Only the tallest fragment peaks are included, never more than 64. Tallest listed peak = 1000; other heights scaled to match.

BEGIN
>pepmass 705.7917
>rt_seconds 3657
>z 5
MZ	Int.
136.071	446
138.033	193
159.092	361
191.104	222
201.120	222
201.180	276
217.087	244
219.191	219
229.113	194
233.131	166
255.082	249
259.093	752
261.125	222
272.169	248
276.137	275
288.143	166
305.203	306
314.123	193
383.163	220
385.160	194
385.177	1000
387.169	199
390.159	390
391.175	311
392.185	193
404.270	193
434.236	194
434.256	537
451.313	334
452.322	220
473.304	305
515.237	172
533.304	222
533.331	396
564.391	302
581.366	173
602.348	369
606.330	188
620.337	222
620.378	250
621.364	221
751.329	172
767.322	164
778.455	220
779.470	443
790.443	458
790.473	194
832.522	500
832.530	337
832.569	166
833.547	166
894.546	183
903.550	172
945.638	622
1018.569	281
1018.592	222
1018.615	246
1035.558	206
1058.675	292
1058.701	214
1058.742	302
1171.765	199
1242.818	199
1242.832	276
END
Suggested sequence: [+304.2054]-EVSIGIDPYEVFQDAEWALLIGAK[+304.2054]PR (probable)
Mods: an iTRAQ 8-plex tag on the N-terminus and an iTRAQ 8-plex tag on K24 | Elemental formula: C149[13C]14H254N38[15N]2O46 | Matched intensity: 25% | Backbone bonds with an ion: 12 of 25 | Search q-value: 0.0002 | Residues the ladder does not order: S3-G5, P8-A15, E16-W17, G22-K24, P25-R26
Fragment ions: 159.092: imm. W, 272.169: y2, 387.169: int AEW, 434.256: b1, 473.304: y6²⁺, 533.331: b2, 602.348: b3-H2O, 779.470: y11²⁺, 790.473: b5, 832.530: y5, 903.550: b6, 1018.569: b7, 1058.701: y7, 1171.765: y8, 1242.818: y9

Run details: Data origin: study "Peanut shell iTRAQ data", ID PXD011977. The sample is from Arachis hypogaea. Conditions of this sample: run type: fraction series; material: shell; extract: high-pH reversed-phase peptide fraction; itraq channels: mixed treatment conditions. The proteins were cleaved with trypsin. Measured on TripleTOF 5600.